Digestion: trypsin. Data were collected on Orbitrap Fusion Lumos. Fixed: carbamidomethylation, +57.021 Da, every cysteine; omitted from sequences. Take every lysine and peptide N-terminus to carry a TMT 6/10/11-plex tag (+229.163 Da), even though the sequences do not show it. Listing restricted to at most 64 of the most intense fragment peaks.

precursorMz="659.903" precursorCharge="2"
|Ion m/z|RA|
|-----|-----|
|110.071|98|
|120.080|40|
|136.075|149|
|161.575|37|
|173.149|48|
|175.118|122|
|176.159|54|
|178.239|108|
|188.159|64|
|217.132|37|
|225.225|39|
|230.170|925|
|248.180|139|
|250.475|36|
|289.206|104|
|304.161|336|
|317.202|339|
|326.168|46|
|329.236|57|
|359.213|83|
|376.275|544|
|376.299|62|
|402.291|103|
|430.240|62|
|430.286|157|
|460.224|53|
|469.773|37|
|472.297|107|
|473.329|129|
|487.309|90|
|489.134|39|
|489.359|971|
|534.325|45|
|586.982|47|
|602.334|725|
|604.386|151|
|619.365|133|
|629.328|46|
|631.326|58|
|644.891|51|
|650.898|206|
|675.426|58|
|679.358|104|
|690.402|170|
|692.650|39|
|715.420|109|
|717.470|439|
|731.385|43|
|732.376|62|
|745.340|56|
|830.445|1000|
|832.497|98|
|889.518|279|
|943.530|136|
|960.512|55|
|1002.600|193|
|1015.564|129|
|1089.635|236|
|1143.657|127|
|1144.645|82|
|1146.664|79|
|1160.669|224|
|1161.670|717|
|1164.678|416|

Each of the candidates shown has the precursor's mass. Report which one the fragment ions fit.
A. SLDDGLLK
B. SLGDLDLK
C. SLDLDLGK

Option: B; peptide: SLGDLDLK. Ion matches (b and y): 8 for A, 14 for B and 6 for C.

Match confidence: 0.99
Assignments: [(376.275, "y1"), (489.359, "y2"), (604.386, "y3"), (717.470, "y4"), (832.497, "y5"), (889.518, "y6"), (1002.600, "y7"), (317.202, "b1"), (430.286, "b2"), (487.309, "b3"), (602.334, "b4"), (715.420, "b5"), (830.445, "b6"), (943.530, "b7"), (289.206, "a1"), (402.291, "a2"), (650.898, "precursor-H2O++"), (230.170, "whole tag")]